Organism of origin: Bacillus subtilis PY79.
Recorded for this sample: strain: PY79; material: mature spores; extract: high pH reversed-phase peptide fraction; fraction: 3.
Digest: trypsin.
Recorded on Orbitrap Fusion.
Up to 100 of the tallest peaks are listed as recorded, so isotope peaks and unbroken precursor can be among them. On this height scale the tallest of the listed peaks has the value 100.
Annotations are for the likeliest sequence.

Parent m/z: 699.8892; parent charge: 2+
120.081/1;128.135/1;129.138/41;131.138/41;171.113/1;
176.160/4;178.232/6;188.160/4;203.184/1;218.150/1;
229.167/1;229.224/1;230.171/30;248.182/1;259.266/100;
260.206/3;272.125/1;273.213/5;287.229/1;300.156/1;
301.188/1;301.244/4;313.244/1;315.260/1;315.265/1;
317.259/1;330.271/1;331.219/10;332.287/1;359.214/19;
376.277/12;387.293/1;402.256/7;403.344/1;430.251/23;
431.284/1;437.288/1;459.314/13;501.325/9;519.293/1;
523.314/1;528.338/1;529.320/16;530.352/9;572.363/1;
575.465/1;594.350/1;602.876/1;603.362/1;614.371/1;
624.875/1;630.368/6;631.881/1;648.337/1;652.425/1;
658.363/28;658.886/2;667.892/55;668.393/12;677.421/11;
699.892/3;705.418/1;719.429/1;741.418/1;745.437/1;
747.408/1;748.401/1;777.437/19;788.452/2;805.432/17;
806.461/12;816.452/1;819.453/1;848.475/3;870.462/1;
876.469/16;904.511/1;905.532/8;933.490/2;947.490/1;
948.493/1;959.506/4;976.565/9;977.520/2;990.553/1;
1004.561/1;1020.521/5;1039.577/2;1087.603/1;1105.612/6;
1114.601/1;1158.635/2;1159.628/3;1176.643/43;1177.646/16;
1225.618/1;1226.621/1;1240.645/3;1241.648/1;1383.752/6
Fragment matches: 120.08: imm(F) | 128.14: tag reporter | 129.14: tag reporter | 131.14: tag reporter | 230.17: tag ion | 300.16: int AVE | 331.22: a1 | 359.21: b1 | 376.28: y1 | 402.26: a2 | 430.25: b2 | 459.31: y2-CH4SO | 501.33: a3 | 523.31: y2 | 529.32: b3 | 530.35: y3-CH4SO | 594.35: y3 | 630.37: a4 | 658.36: b4 | 667.89: prec-CH4SO++ | 668.39: prec-CH4SO++ isotope | 677.42: y4-CH4SO | 699.89: prec++ | 741.42: y4 | 777.44: a5 | 805.43: b5 | 806.46: y5-CH4SO | 848.48: a6 | 870.46: y5 | 876.47: b6 | 905.53: y6-CH4SO | 959.51: b7-CH4SO | 976.57: y7-CH4SO
Best hit: (+229.16)-EAVEFAM(+15.99)K(+229.16), confident
Modifications: a TMT 6/10/11-plex tag on the N-terminus, oxidation on M7 and a TMT 6/10/11-plex tag on K8; Formula: C57[13C]8H105N11[15N]2O18S; Calculated monoisotopic mass: 1397.7630 Da; Precursor mass error: +0.6 ppm; Bonds covered: 7 of 7; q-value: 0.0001; Source protein: Aspartyl/glutamyl-tRNA(Asn/Gln) amidotransferase subunit B (gatB, O30509); Residues: 54-61; Measured neutral mass: 1397.764 Da; Residues the ladder does not order: none